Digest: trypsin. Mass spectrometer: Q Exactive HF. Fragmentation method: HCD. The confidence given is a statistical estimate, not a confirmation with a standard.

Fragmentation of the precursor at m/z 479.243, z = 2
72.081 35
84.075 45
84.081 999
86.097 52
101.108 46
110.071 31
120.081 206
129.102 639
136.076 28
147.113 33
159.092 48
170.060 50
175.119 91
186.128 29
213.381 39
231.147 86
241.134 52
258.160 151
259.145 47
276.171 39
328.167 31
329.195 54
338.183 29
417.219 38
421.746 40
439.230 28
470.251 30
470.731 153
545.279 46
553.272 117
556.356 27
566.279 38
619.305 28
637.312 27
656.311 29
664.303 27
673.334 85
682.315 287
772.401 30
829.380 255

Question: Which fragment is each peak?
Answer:
y1: 175.12
y2: 338.18
y3: 439.23
y4: 553.27
y5: 682.32
y6: 829.38
b2: 276.17
y5-H2O: 664.30
b2-H2O: 258.16
b2-NH3: 259.15
a1: 101.11
parent-NH3²⁺: 470.73
Imm-K-NH3: 84.08
Imm-F: 120.08
Imm-Y: 136.08

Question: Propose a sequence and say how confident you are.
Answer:
1) KFENTYR	very high
Likely also present: WVQQGGQR [z=2] - y4 417.22, y5 545.28, b6 656.31, y6 673.33, y7 772.40